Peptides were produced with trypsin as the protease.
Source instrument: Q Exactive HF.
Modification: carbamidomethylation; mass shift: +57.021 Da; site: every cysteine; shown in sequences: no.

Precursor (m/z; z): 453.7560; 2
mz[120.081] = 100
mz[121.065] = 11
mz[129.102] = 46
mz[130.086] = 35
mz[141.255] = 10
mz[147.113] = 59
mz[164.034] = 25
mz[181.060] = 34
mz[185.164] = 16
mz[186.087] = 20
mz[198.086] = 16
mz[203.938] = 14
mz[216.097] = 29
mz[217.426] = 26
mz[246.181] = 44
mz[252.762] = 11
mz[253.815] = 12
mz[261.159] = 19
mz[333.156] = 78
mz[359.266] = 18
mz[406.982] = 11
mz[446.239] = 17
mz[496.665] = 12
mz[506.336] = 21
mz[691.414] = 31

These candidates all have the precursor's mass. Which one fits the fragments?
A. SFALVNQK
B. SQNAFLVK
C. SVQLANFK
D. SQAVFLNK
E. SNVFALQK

SQNAFLVK (B).

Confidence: 0.99
Fragment annotation: immonium F 120.081 | y1-H2O 129.102 | y1-NH3 130.086 | y1 147.113 | internal NA 186.087 | b2-H2O 198.086 | b2 216.097 | y2 246.181 | internal FL 261.159 | internal NAF 333.156 | y3 359.266 | internal NAFL 446.239 | y4 506.336 | y6 691.414